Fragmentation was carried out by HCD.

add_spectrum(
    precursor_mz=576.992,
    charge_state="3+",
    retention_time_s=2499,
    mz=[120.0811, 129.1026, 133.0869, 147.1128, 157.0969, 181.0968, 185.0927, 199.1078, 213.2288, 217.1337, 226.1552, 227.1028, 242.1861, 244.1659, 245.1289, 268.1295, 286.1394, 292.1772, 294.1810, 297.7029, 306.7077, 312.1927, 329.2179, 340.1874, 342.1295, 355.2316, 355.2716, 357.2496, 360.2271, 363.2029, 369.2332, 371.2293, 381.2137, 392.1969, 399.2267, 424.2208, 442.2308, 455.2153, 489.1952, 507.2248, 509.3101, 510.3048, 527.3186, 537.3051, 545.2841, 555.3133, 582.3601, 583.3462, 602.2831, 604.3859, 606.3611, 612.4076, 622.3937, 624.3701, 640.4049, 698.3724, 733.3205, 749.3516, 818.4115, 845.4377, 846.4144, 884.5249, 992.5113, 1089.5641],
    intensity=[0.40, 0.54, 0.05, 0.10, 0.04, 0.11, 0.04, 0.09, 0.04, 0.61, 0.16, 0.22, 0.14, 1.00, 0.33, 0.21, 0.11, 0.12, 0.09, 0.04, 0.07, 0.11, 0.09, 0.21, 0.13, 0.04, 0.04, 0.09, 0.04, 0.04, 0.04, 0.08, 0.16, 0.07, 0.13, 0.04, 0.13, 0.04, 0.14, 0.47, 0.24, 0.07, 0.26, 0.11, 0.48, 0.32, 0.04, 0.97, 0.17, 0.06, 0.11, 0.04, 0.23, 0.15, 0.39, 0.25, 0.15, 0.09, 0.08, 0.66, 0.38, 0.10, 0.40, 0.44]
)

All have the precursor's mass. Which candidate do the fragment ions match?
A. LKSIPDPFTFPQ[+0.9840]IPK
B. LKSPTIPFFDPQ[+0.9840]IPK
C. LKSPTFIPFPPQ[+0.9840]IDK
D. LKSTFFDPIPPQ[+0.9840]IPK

Choose B, LKSPTIPFFDPQ[+0.9840]IPK.

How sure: 0.99
Marked peaks:
147.1128 → y1
244.1659 → y2
357.2496 → y3
583.3462 → y5
292.1772 → y5++
698.3724 → y6
845.4377 → y7
992.5113 → y8
1089.5641 → y9
545.2841 → y9++
242.1861 → b2
329.2179 → b3
527.3186 → b5
640.4049 → b6
369.2332 → b7++
884.5249 → b8
129.1026 → y1-H2O
226.1552 → y2-H2O
312.1927 → b3-NH3
509.3101 → b5-H2O
622.3937 → b6-H2O
360.2271 → b7-H2O++
612.4076 → a6
157.0969 → int. SP-CO
181.0968 → int. PT-H2O
185.0927 → int. SP
199.1078 → int. PT
217.1337 → int. PF-CO
227.1028 → int. PQ[+0.9840]
245.1289 → int. PF
268.1295 → int. SPT-H2O
286.1394 → int. SPT
340.1874 → int. PQ[+0.9840]I
342.1295 → int. DPQ[+0.9840]
392.1969 → int. PFF
399.2267 → int. SPTI
455.2153 → int. DPQ[+0.9840]I
489.1952 → int. FDPQ[+0.9840]
507.2248 → int. PFFD
733.3205 → int. PFFDPQ[+0.9840]
120.0811 → imm(F)